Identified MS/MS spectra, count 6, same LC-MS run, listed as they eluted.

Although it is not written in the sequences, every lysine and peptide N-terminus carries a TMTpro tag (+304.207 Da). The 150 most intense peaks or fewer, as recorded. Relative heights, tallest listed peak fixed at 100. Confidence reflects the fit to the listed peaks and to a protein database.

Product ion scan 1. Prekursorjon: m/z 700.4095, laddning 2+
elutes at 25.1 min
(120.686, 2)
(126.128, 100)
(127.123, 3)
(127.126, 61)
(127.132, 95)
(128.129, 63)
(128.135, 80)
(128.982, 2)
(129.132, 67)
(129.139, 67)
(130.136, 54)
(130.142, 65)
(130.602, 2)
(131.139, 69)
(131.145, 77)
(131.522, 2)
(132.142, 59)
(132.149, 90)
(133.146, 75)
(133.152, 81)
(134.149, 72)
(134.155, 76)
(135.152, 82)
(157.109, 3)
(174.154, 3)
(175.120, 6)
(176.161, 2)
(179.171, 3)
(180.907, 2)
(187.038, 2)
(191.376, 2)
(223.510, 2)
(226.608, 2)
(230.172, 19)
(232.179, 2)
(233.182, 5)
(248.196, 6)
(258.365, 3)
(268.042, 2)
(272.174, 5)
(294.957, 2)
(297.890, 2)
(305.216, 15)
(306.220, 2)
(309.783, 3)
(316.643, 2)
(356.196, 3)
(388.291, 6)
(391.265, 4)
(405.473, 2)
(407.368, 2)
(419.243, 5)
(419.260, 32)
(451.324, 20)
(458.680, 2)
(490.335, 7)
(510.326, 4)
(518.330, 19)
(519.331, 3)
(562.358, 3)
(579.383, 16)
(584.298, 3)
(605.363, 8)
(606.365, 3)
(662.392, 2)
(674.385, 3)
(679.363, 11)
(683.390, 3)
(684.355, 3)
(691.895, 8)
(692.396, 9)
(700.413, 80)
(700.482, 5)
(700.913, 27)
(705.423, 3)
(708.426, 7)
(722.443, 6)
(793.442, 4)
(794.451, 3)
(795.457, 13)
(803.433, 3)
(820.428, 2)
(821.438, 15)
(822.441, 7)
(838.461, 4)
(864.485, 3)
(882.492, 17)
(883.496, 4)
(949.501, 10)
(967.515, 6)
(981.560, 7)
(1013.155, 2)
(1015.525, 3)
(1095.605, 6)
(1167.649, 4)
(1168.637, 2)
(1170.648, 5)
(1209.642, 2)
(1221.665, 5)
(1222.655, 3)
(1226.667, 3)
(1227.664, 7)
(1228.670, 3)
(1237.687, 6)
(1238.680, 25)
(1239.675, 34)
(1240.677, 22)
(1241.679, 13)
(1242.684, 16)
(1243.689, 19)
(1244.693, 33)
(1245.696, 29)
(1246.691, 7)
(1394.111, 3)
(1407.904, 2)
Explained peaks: 126.128 = reporter ion; 127.123 = reporter ion; 127.126 = reporter ion; 127.132 = reporter ion; 128.129 = reporter ion; 128.135 = reporter ion; 129.132 = reporter ion; 129.139 = reporter ion; 130.136 = reporter ion; 130.142 = reporter ion; 131.139 = reporter ion; 131.145 = reporter ion; 132.142 = reporter ion; 132.149 = reporter ion; 133.146 = reporter ion; 133.152 = reporter ion; 134.149 = reporter ion; 134.155 = reporter ion; 135.152 = reporter ion; 305.216 = whole tag; 306.220 = whole tag 13C; 391.265 = a1; 419.260 = b1; 451.324 = y1; 490.335 = a2; 518.330 = b2; 519.331 = b2 13C; 562.358 = y2-NH3; 579.383 = y2; 605.363 = b3; 606.365 = b3 13C; 674.385 = b4-H2O; 691.895 = parent-NH3++; 692.396 = b4; 700.413 = parent++; 700.913 = parent++ 13C; 708.426 = y3; 793.442 = a5; 794.451 = a5 13C; 795.457 = y4; 803.433 = b5-H2O; 821.438 = b5; 822.441 = b5 13C; 864.485 = y5-H2O; 882.492 = y5; 883.496 = y5 13C; 949.501 = b6; 981.560 = y6
Peptide: NVSSEQK
Match probability: 99%
Molecular formula: C47[13C]14H104N12[15N]4O20 | Calculated monoisotopic mass: 1398.7964 Da | Precursor mass error: +5.8 ppm | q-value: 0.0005 | Organism: Mus musculus | Stretches of unproven order: none

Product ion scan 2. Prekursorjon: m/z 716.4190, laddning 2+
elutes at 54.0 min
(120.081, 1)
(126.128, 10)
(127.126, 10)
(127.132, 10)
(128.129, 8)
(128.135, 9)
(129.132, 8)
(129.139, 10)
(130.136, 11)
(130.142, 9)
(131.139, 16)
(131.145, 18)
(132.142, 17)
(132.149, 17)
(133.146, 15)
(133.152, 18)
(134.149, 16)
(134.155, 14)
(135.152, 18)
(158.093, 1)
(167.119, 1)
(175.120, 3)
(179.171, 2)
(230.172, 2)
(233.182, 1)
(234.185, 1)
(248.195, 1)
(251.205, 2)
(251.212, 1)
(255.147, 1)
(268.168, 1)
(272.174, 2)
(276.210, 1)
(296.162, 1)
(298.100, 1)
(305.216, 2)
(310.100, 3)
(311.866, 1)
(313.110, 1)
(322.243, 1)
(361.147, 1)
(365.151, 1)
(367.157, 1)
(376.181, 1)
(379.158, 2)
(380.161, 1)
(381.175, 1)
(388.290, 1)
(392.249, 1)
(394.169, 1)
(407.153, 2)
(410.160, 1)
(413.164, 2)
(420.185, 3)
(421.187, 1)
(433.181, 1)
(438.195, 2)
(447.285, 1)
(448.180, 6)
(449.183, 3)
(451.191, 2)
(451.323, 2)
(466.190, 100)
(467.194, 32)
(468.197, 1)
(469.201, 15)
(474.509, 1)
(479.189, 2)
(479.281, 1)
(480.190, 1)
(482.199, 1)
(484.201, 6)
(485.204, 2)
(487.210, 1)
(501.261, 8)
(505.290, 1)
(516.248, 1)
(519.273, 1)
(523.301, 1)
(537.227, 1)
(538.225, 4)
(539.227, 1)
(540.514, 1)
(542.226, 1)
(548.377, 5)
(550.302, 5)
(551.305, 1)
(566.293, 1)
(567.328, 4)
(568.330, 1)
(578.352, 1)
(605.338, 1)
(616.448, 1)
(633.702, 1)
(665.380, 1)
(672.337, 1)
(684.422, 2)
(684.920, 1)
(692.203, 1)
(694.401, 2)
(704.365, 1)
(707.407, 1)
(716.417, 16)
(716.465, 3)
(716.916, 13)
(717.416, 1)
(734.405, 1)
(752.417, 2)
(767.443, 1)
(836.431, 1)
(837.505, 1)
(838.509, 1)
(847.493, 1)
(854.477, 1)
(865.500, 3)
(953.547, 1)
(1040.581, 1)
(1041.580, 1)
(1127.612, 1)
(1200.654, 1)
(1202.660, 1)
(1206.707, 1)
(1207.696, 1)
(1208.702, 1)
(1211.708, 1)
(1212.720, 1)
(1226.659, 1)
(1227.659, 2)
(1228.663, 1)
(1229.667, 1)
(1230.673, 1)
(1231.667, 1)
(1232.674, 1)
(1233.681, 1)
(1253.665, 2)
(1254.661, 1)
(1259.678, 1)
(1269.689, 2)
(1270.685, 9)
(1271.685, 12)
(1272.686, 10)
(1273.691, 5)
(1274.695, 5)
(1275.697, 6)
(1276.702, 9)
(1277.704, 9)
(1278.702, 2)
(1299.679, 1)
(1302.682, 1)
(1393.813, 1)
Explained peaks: 126.128 = reporter ion; 127.126 = reporter ion; 127.132 = reporter ion; 128.129 = reporter ion; 128.135 = reporter ion; 129.132 = reporter ion; 129.139 = reporter ion; 130.136 = reporter ion; 130.142 = reporter ion; 131.139 = reporter ion; 131.145 = reporter ion; 132.142 = reporter ion; 132.149 = reporter ion; 133.146 = reporter ion; 133.152 = reporter ion; 134.149 = reporter ion; 134.155 = reporter ion; 135.152 = reporter ion; 158.093 = y1-NH3; 175.120 = y1; 255.147 = y2-NH3; 272.174 = y2; 305.216 = whole tag; 392.249 = b1; 479.281 = b2; 550.302 = y5-NH3; 551.305 = y5-NH3 13C; 567.328 = y5; 568.330 = y5 13C; 578.352 = b3; 665.380 = b4; 707.407 = parent-H2O++; 716.417 = parent++; 716.916 = parent++ 13C; 717.416 = parent++ 13C2; 734.405 = b5-H2O; 752.417 = b5; 767.443 = y7; 837.505 = a6; 838.509 = a6 13C; 847.493 = b6-H2O; 854.477 = y8; 865.500 = b6; 953.547 = y9; 1040.581 = y10; 1041.580 = y10 13C
Peptide: SSVSSLPPTPR
Match probability: 90%
Molecular formula: C56[13C]7H107N15[15N]2O20 | Calculated monoisotopic mass: 1430.8054 Da | Precursor mass error: +12.6 ppm | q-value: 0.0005 | Organism: Mus musculus | Stretches of unproven order: P7-T9

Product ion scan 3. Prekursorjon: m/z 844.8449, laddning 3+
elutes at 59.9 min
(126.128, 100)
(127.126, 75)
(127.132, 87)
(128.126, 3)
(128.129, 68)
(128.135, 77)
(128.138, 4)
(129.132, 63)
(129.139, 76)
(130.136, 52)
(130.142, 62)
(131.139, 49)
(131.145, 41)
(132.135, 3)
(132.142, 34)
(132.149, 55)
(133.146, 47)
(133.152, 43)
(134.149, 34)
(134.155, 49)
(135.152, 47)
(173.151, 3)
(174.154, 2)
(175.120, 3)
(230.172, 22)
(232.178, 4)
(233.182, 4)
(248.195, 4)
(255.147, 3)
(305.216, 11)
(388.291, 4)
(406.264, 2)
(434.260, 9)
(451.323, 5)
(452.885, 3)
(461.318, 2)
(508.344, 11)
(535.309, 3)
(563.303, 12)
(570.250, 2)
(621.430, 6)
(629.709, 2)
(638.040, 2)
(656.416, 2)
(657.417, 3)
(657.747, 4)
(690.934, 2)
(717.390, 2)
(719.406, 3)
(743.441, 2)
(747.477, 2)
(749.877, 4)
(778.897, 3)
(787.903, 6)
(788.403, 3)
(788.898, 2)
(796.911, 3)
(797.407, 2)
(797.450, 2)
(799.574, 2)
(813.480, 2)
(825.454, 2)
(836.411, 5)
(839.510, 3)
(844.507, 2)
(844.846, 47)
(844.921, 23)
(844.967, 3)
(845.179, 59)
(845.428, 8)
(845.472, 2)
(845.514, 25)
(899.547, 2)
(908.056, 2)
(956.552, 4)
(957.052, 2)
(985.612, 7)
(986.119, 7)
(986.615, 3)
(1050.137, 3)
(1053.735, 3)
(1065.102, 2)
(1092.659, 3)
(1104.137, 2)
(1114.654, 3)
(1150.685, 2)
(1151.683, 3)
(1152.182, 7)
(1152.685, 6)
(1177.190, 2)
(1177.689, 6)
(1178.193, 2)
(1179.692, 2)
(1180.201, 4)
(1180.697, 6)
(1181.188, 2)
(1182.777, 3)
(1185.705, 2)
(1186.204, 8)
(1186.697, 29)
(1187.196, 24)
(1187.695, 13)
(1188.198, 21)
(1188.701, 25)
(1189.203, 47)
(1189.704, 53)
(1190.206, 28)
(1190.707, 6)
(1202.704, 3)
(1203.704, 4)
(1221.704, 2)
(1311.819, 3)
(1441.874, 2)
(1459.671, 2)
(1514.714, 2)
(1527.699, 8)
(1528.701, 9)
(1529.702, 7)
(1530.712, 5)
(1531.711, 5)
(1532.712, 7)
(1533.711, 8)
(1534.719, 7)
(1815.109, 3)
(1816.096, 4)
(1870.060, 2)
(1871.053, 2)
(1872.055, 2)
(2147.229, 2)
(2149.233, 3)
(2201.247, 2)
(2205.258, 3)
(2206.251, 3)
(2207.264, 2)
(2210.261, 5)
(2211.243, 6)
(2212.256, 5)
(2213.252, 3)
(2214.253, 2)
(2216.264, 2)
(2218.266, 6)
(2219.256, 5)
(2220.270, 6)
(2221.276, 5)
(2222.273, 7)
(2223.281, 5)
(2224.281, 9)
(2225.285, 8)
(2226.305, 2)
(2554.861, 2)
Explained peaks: 126.128 = reporter ion; 127.126 = reporter ion; 127.132 = reporter ion; 128.126 = reporter ion; 128.129 = reporter ion; 128.135 = reporter ion; 128.138 = reporter ion; 129.132 = reporter ion; 129.139 = reporter ion; 130.136 = reporter ion; 130.142 = reporter ion; 131.139 = reporter ion; 131.145 = reporter ion; 132.135 = reporter ion; 132.142 = reporter ion; 132.149 = reporter ion; 133.146 = reporter ion; 133.152 = reporter ion; 134.149 = reporter ion; 134.155 = reporter ion; 135.152 = reporter ion; 305.216 = whole tag; 406.264 = a1; 434.260 = b1; 451.323 = y1; 508.344 = y2; 535.309 = a2; 563.303 = b2; 621.430 = y3; 656.416 = y6++; 657.417 = y9+++; 657.747 = y9+++ 13C; 844.846 = parent+++; 845.179 = parent+++ 13C; 845.514 = parent+++ 13C2; 956.552 = b8++; 957.052 = b8++ 13C; 985.612 = y9++; 986.119 = y9++ 13C; 986.615 = y9++ 13C2; 1050.137 = y10++; 1053.735 = y4; 1092.659 = b4; 1182.777 = y5; 1203.704 = b5-H2O; 1221.704 = b5; 1311.819 = y6
Peptide: EEPKEEEKLGK
Match probability: 99%
Molecular formula: C88[13C]28H194N18[15N]8O34 | Calculated monoisotopic mass: 2531.4953 Da | Precursor mass error: +6.9 ppm | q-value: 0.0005 | Organism: Mus musculus | Stretches of unproven order: P3-K4

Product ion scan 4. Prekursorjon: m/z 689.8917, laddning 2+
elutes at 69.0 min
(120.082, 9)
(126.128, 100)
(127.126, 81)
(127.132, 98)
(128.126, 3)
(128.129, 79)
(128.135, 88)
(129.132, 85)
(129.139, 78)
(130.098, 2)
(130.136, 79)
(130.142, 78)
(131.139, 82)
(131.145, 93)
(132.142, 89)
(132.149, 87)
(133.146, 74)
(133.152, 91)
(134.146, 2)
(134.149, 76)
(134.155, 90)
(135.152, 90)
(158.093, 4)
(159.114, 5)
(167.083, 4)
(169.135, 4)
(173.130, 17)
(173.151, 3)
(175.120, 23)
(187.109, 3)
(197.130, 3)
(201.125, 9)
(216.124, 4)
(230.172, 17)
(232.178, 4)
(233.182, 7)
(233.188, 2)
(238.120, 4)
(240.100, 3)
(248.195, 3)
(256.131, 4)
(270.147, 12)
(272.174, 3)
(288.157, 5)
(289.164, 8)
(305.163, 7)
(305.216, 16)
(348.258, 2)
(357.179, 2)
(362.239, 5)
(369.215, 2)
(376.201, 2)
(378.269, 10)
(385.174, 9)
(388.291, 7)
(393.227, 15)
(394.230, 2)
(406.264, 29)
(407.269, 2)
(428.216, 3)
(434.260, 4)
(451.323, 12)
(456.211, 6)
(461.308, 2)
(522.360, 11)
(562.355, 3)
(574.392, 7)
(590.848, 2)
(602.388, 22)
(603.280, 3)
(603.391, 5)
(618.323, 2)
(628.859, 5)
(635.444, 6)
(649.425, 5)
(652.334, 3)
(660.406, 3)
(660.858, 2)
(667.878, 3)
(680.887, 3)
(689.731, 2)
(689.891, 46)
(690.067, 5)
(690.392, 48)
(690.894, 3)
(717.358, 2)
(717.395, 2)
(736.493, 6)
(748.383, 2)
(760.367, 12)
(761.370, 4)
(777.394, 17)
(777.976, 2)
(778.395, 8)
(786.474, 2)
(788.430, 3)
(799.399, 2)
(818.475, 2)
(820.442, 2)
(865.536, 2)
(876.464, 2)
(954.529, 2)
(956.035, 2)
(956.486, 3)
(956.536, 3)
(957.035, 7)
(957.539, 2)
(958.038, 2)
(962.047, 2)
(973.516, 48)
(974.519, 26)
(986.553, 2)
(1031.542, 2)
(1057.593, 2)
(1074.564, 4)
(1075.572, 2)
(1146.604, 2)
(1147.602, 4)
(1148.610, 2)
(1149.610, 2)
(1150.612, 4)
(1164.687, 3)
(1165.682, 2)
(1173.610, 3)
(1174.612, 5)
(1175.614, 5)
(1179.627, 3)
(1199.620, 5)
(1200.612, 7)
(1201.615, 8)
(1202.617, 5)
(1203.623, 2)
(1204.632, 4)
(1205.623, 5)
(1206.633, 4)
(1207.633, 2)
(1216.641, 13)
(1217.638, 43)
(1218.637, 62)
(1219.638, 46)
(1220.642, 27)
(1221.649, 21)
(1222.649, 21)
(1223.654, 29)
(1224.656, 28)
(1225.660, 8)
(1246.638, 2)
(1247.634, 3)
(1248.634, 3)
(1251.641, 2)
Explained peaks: 120.082 = imm F; 126.128 = reporter ion; 127.126 = reporter ion; 127.132 = reporter ion; 128.126 = reporter ion; 128.129 = reporter ion; 128.135 = reporter ion; 129.132 = reporter ion; 129.139 = reporter ion; 130.136 = reporter ion; 130.142 = reporter ion; 131.139 = reporter ion; 131.145 = reporter ion; 132.142 = reporter ion; 132.149 = reporter ion; 133.146 = reporter ion; 133.152 = reporter ion; 134.146 = reporter ion; 134.149 = reporter ion; 134.155 = reporter ion; 135.152 = reporter ion; 158.093 = y1-NH3; 175.120 = y1; 238.120 = int PSA-H2O; 256.131 = int PSA; 305.163 = y2-NH3; 305.216 = whole tag; 376.201 = y3-NH3; 378.269 = a1; 385.174 = int PSAE; 393.227 = y3; 394.230 = y3 13C; 406.264 = b1; 407.269 = b1 13C; 456.211 = int PSAEA; 574.392 = a3; 602.388 = b3; 603.280 = int PSAEAF; 603.391 = b3 13C; 680.887 = parent-H2O++; 689.891 = parent++; 690.392 = parent++ 13C; 690.894 = parent++ 13C2; 760.367 = y7-NH3; 761.370 = y7-NH3 13C; 777.394 = y7; 778.395 = y7 13C; 786.474 = b5; 876.464 = y8; 956.486 = y9-NH3; 973.516 = y9; 974.519 = y9 13C; 986.553 = b7; 1057.593 = b8
Peptide: TPVPSAEAFR
Match probability: 99%
Molecular formula: C56[13C]7H100N14[15N]2O18 | Calculated monoisotopic mass: 1377.7577 Da | Precursor mass error: +8.1 ppm | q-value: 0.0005 | Organism: Mus musculus | Stretches of unproven order: P4-S5, A6-E7

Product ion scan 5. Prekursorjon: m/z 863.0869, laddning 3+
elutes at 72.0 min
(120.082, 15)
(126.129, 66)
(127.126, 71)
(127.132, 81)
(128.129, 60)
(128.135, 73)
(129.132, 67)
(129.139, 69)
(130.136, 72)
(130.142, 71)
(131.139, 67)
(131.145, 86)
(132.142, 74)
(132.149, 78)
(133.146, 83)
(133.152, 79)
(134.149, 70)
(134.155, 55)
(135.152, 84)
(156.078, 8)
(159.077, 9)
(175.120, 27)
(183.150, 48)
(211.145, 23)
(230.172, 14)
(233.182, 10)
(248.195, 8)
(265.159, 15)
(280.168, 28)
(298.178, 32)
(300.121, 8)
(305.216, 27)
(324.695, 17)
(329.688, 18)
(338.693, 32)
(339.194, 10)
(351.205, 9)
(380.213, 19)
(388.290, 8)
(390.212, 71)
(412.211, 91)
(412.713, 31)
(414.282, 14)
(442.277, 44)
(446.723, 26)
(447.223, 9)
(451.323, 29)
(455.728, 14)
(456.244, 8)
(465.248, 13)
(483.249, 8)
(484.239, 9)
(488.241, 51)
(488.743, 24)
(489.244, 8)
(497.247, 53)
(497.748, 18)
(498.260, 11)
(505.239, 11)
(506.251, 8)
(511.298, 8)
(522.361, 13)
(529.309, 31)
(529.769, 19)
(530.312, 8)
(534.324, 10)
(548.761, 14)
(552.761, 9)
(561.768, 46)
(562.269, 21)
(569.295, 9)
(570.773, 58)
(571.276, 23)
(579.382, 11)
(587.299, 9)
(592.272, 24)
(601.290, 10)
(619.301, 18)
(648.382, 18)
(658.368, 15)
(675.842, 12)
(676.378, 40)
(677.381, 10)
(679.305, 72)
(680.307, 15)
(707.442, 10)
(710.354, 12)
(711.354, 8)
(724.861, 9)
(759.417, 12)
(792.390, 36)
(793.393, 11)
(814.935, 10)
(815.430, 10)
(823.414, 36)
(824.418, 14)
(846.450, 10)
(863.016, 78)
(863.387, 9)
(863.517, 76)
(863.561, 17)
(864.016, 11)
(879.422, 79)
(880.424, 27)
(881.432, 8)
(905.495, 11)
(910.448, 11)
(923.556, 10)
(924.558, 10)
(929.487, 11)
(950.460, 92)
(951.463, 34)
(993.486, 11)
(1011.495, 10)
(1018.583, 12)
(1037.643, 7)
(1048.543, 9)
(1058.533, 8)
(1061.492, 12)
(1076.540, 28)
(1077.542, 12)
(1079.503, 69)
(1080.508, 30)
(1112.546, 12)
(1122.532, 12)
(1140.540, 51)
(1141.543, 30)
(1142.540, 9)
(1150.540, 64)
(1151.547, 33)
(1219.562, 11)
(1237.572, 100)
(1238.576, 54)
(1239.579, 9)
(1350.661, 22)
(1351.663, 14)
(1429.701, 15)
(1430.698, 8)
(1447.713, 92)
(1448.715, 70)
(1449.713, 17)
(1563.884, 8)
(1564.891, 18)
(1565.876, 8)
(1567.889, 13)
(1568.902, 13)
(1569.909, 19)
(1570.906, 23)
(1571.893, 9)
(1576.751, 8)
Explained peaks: 120.082 = imm F; 126.129 = reporter ion; 127.126 = reporter ion; 127.132 = reporter ion; 128.129 = reporter ion; 128.135 = reporter ion; 129.132 = reporter ion; 129.139 = reporter ion; 130.136 = reporter ion; 130.142 = reporter ion; 131.139 = reporter ion; 131.145 = reporter ion; 132.142 = reporter ion; 132.149 = reporter ion; 133.146 = reporter ion; 133.152 = reporter ion; 134.149 = reporter ion; 134.155 = reporter ion; 135.152 = reporter ion; 159.077 = int SA; 175.120 = y1; 183.150 = int PL-CO; 211.145 = int PL; 265.159 = b2++; 280.168 = int PLS-H2O; 298.178 = int PLS; 305.216 = whole tag; 329.688 = b3-H2O++; 338.693 = b3++; 339.194 = b3++ 13C; 390.212 = y3; 412.211 = b4++; 412.713 = b4++ 13C; 414.282 = a1; 442.277 = b1; 446.723 = b5-H2O++; 447.223 = b5-H2O++ 13C; 455.728 = b5++; 497.247 = b6-H2O++; 497.748 = b6-H2O++ 13C; 498.260 = int PLSAE; 505.239 = y4; 506.251 = b6++; 511.298 = b2-H2O; 529.309 = b2; 530.312 = b2 13C; 561.768 = b7-H2O++; 562.269 = b7-H2O++ 13C; 569.295 = int PLSAEA; 570.773 = b7++; 571.276 = b7++ 13C; 592.272 = y5; 619.301 = b8++; 648.382 = a3; 658.368 = b3-H2O; 675.842 = b9++; 676.378 = b3; 677.381 = b3 13C; 679.305 = y6; 680.307 = y6 13C; 710.354 = b10-H2O++; 759.417 = b4-CH4SO; 792.390 = y7; 793.393 = y7 13C; 823.414 = b4; 824.418 = b4 13C; 846.450 = b5-CH4SO; 879.422 = y8; 880.424 = y8 13C; 881.432 = y8 13C2; 910.448 = b5; 950.460 = y9; 951.463 = y9 13C; 993.486 = b6-H2O; 1011.495 = b6; 1061.492 = y10-H2O; 1076.540 = b7-CH4SO; 1077.542 = b7-CH4SO 13C; 1079.503 = y10; 1080.508 = y10 13C; 1112.546 = a7; 1122.532 = b7-H2O; 1140.540 = b7; 1141.543 = b7 13C; 1142.540 = b7 13C2; 1150.540 = y11; 1151.547 = y11 13C; 1429.701 = y14-H2O; 1430.698 = y14-H2O 13C; 1447.713 = y14; 1448.715 = y14 13C; 1449.713 = y14 13C2; 1576.751 = y15
Peptide: HSFM[Oxidation]STEPLSAEASLSSDSQR
Match probability: 99%
Molecular formula: C101[13C]7H172N28[15N]2O41S | Calculated monoisotopic mass: 2586.2193 Da | Precursor mass error: +7.6 ppm | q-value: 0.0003 | Organism: Mus musculus | Stretches of unproven order: S19-Q20

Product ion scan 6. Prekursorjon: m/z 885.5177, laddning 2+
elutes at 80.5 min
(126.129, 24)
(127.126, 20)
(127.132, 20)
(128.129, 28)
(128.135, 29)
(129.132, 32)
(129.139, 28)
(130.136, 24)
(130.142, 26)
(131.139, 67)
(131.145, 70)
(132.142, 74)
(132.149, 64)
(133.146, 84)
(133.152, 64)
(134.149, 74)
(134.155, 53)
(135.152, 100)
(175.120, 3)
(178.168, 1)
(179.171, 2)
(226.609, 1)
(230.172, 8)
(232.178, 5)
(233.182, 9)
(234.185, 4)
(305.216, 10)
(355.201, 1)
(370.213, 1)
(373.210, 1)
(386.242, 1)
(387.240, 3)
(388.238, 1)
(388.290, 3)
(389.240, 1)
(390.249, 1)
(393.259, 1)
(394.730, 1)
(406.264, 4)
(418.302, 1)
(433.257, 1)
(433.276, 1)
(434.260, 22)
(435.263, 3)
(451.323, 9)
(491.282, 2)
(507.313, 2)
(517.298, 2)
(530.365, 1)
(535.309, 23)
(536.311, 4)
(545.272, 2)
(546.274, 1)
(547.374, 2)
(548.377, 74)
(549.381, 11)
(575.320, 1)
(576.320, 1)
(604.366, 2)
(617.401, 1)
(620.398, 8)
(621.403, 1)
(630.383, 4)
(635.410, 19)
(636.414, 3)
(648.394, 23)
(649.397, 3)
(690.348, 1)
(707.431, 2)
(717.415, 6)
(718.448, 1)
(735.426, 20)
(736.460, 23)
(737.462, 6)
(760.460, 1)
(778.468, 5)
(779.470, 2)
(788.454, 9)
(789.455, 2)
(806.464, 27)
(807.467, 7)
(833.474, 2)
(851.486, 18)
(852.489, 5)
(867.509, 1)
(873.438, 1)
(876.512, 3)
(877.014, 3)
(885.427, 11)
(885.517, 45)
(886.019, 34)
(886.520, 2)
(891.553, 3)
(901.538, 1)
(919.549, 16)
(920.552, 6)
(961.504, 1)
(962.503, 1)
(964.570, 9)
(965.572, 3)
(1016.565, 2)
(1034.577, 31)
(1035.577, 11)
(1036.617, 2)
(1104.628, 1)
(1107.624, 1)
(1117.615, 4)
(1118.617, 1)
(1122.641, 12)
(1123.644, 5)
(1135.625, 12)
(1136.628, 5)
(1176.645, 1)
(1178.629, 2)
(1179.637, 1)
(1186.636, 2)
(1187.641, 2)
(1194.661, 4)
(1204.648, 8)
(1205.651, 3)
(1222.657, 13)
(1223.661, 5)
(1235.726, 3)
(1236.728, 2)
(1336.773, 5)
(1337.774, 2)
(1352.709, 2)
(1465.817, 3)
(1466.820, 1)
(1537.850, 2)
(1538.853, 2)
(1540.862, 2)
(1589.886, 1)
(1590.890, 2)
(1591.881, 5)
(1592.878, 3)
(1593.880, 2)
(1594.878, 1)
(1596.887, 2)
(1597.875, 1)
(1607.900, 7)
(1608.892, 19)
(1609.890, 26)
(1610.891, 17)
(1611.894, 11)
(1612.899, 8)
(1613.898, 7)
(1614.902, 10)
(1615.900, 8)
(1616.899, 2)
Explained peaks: 126.129 = reporter ion; 127.126 = reporter ion; 127.132 = reporter ion; 128.129 = reporter ion; 128.135 = reporter ion; 129.132 = reporter ion; 129.139 = reporter ion; 130.136 = reporter ion; 130.142 = reporter ion; 131.139 = reporter ion; 131.145 = reporter ion; 132.142 = reporter ion; 132.149 = reporter ion; 133.146 = reporter ion; 133.152 = reporter ion; 134.149 = reporter ion; 134.155 = reporter ion; 135.152 = reporter ion; 305.216 = whole tag; 373.210 = int TISA; 406.264 = a1; 434.260 = b1; 435.263 = b1 13C; 451.323 = y1; 507.313 = a2; 517.298 = b2-H2O; 530.365 = y2-H2O; 535.309 = b2; 536.311 = b2 13C; 548.377 = y2; 549.381 = y2 13C; 617.401 = y3-H2O; 620.398 = a3; 621.403 = a3 13C; 630.383 = b3-H2O; 635.410 = y3; 636.414 = y3 13C; 648.394 = b3; 649.397 = b3 13C; 707.431 = a4; 717.415 = b4-H2O; 718.448 = y4-H2O; 735.426 = b4; 736.460 = y4; 737.462 = y4 13C; 778.468 = a5; 779.470 = a5 13C; 788.454 = b5-H2O; 789.455 = b5-H2O 13C; 806.464 = b5; 807.467 = b5 13C; 833.474 = y5-H2O; 851.486 = y5; 852.489 = y5 13C; 876.512 = parent-H2O++; 877.014 = parent-H2O++ 13C; 885.517 = parent++; 886.019 = parent++ 13C; 886.520 = parent++ 13C2; 891.553 = a6; 901.538 = b6-H2O; 919.549 = b6; 920.552 = b6 13C; 964.570 = y6; 965.572 = y6 13C; 1016.565 = b7-H2O; 1034.577 = b7; 1035.577 = b7 13C; 1104.628 = y8-H2O; 1107.624 = a8; 1117.615 = b8-H2O; 1118.617 = b8-H2O 13C; 1122.641 = y8; 1123.644 = y8 13C; 1135.625 = b8; 1136.628 = b8 13C; 1194.661 = a9; 1204.648 = b9-H2O; 1205.651 = b9-H2O 13C; 1222.657 = b9; 1223.661 = b9 13C; 1235.726 = y9; 1236.728 = y9 13C; 1336.773 = y10; 1337.774 = y10 13C
Peptide: ETISAIDTSPK
Match probability: 99%
Molecular formula: C65[13C]14H134N14[15N]4O26 | Calculated monoisotopic mass: 1769.0068 Da | Precursor mass error: +7.9 ppm | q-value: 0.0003 | Organism: Mus musculus | Stretches of unproven order: none

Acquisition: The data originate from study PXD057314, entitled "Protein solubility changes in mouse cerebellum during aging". The sample was obtained from Mus musculus. The digest was prepared with trypsin. MS2 spectra: HCD, acquired on Orbitrap Exploris 480.